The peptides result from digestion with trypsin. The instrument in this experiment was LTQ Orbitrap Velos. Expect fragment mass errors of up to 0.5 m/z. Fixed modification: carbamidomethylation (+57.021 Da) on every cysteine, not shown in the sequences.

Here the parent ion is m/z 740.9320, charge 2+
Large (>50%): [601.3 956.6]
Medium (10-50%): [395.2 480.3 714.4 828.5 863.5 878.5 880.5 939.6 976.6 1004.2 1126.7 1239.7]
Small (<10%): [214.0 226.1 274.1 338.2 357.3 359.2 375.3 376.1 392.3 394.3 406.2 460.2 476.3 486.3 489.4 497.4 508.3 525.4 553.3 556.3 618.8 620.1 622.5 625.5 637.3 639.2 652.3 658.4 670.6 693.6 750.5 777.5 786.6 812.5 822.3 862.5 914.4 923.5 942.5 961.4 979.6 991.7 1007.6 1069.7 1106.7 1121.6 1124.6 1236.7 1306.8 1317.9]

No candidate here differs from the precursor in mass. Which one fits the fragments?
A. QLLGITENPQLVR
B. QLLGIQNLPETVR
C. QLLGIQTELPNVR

B, peptide QLLGIQNLPETVR.

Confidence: confident
Annotated peaks:
y2 274.1
b3-NH3 338.2
y3-H2O 357.3
y3 375.3
b4-H2O 394.3
b4-NH3 395.2
y4-H2O 486.3
a5 497.4
b5-NH3 508.3
b5 525.4
y5 601.3
a6 625.5
y6 714.4
b7-NH3 750.5
y7 828.5
b8-H2O 862.5
b8-NH3 863.5
b8 880.5
y8-NH3 939.6
y8 956.6
y9 1069.7
b10 1106.7
y10 1126.7
y11 1239.7
b12 1306.8